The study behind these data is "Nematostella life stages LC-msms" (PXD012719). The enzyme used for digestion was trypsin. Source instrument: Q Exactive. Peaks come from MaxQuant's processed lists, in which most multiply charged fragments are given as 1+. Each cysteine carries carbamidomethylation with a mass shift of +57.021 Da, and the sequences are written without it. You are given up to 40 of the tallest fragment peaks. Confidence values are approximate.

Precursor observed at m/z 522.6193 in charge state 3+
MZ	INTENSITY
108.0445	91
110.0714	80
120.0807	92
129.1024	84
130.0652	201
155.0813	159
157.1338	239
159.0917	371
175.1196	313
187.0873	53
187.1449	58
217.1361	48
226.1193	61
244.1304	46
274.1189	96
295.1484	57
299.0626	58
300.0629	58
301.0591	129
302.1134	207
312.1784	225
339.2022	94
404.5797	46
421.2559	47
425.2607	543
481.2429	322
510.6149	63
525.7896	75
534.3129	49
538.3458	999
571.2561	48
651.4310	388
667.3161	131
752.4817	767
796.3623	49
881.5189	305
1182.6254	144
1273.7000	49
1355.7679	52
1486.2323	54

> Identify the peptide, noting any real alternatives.
QAAIDWETILLHR 99%

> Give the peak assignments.
y4	538.3458
y6	752.4817
y3	425.2607
y5	651.4310
immonium W	159.0917
b5-H2O	481.2429
y1	175.1196
y7	881.5189
y2	312.1784
int DW	302.1134
y9	1182.6254
b6-H2O	667.3161
int DW-CO	274.1189
immonium H	110.0714
y8-NH3++	525.7896
y2-NH3	295.1484
y8++	534.3129
b7-H2O	796.3623

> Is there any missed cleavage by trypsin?
No site was missed.

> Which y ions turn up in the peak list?
y1, y2, y3, y4, y5, y6, y7, y8 and y9.

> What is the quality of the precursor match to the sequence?
A theoretical m/z of 522.6193 puts the error at -0.1 ppm.

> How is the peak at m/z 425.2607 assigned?
Assignment for m/z 425.2607: y3, i.e. the last 3 residues (LHR), charge 1+.